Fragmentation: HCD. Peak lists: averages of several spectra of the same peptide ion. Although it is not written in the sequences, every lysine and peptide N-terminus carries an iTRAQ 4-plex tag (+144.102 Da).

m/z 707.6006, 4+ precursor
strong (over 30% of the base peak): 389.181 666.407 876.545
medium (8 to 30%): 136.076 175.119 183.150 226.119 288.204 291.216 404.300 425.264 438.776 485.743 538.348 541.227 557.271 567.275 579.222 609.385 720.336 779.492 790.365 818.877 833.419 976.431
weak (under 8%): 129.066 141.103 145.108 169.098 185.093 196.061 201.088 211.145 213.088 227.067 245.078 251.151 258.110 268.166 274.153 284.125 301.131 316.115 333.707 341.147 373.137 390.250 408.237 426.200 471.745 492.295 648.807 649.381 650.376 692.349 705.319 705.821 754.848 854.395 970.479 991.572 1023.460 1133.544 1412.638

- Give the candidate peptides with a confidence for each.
  EDPAYLHYYDPAGAEDPLGAIHLR
Confidence in the match: 99%

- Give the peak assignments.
  129.066 -> int AG, 136.076 -> immonium Y, 141.103 -> int PA-CO, 145.108 -> intact tag, 169.098 -> int PA, 175.119 -> y1, 183.150 -> int PL-CO, 185.093 -> int DP-CO, 201.088 -> int AE, 211.145 -> int PL, 213.088 -> int DP, 226.119 -> int PAG, 227.067 -> int ED-H2O, 245.078 -> int ED, 251.151 -> int LH, 258.110 -> int GAE, 268.166 -> int PLG, 274.153 -> b1, 284.125 -> int DPA, 288.204 -> y2, 301.131 -> int HY, 316.115 -> int AED, 333.707 -> y6 2+, 341.147 -> int DPAG, 373.137 -> int GAED, 389.181 -> b2, 390.250 -> y7 2+, 408.237 -> y3-NH3, 425.264 -> y3, 426.200 -> int PAGAE, 438.776 -> y8 2+, 485.743 -> b7 2+, 538.348 -> y4, 541.227 -> int PAGAED, 557.271 -> b4, 567.275 -> b8 2+, 579.222 -> int HYYD, 609.385 -> y5, 648.807 -> b9 2+, 649.381 -> y6-NH3, 666.407 -> y6, 692.349 -> a5, 720.336 -> b5, 754.848 -> b11 2+, 779.492 -> y7, 790.365 -> b12 2+, 818.877 -> b13 2+, 833.419 -> b6, 854.395 -> b14 2+, 876.545 -> y8, 970.479 -> b7, 976.431 -> b16 2+, 991.572 -> y9, 1133.544 -> b8

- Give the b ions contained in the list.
  b1, b2, b4, b5, b6, b7, b8, b9, b11, b12, b13, b14 and b16.

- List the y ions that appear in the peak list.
  y1, y2, y3, y4, y5, y6, y7, y8 and y9.